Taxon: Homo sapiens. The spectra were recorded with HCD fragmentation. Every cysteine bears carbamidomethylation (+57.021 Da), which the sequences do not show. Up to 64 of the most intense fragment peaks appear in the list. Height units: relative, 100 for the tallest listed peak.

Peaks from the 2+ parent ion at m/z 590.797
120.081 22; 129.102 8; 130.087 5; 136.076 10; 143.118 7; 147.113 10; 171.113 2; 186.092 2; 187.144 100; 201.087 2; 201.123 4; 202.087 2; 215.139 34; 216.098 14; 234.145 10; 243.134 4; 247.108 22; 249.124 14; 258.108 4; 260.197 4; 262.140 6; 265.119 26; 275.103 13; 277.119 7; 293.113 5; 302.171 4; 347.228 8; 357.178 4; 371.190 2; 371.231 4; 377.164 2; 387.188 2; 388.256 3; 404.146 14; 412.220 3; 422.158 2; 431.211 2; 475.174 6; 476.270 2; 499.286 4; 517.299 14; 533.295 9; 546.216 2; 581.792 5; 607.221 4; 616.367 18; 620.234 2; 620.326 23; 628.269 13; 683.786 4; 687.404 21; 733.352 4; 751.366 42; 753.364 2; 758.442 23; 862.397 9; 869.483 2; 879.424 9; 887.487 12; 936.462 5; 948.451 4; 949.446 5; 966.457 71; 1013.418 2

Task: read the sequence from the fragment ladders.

Precursor record: m/z 590.797 | charge 2+ | neutral mass 1179.579 Da.

From a start of water plus a proton (19.018), the y ions read from the C-terminal end:
y1 147.113: +128.095 = K
y2 234.145: +87.032 = S
y3 347.228: +113.083 = L/I
y4 476.270: +129.042 = E
y5 533.295: +57.025 = G
y6 620.326: +87.031 = S
y7 751.366: +131.040 = M
y8 879.424: +128.058 = Q
y9 966.457: +87.033 = S
Interval from the last y ion to the full peptide (MH+): 214.13 = a gap consistent with L/I + T

b ions read from the N-terminal end; the starting point is a proton (1.007):
b2 215.139: +214.132 = a gap consistent with L/I + T
b3 302.171: +87.032 = S

Reading, N- to C-terminus: <214.132>SQMSGELSK (unresolved stretches are given as masses). Mass does not tell L from I, so L stands for either.

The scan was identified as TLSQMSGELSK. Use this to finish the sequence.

214.132 Da is TL, whose residues add up to 214.132.
Its calculated mass is 1179.581 Da, and the precursor gives 1179.579.

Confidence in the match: 0.99
Annotation: y1-H2O+ 129.102 | y1-NH3+ 130.087 | y1+ 147.113 | a2+ 187.144 | internal LS 201.123 | b2+ 215.139 | internal SQ 216.098 | y2+ 234.145 | internal EL 243.134 | b3+ 302.171 | y3+ 347.228 | internal SGEL 387.188 | b4-H2O+ 412.220 | y8-H2O++ 431.211 | y4+ 476.270 | y5+ 533.295 | precursor-H2O++ 581.792 | y6+ 620.326 | y7-H2O+ 733.352 | y7+ 751.366 | y8-NH3+ 862.397 | y8+ 879.424 | y9-H2O+ 948.451 | y9-H2O+ M+1 949.446 | y9+ 966.457